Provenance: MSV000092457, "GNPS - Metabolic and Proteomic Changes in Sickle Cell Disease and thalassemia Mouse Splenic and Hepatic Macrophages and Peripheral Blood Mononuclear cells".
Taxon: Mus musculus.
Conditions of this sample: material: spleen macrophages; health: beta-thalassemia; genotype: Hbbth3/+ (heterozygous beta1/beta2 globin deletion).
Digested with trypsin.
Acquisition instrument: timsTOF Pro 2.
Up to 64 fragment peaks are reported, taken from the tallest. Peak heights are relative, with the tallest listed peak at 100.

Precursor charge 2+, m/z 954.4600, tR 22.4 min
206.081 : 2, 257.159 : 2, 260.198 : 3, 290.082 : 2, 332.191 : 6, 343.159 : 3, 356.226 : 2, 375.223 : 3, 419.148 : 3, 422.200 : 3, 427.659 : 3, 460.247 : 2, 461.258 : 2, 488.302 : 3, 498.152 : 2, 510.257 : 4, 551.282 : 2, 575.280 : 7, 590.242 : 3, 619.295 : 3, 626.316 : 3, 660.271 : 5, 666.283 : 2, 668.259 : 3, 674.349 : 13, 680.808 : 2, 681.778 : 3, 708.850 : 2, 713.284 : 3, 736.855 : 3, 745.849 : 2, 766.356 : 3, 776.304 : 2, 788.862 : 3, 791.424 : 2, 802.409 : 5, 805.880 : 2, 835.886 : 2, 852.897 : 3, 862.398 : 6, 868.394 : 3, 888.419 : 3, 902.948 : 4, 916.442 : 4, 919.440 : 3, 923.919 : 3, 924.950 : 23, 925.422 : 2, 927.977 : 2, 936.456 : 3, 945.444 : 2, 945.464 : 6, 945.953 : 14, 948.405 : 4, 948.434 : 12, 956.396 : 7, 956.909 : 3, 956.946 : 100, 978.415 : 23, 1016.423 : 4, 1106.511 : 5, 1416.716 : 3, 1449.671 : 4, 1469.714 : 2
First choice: ALFQDVQKPSQDEW[Dioxidation]GK (0.75)
Precursor neutral mass: 1906.905 Da
Peak annotations: 422.200 y3, 978.415 y8, 1106.511 y9, 788.862 y13++, 862.398 y14++, 332.191 b3, 460.247 b4, 575.280 b5, 674.349 b6, 802.409 b7, 852.897 b14++, 945.464 p-H2O++, 945.953 p-NH3++, 343.159 int. QDV, 356.226 int. VQK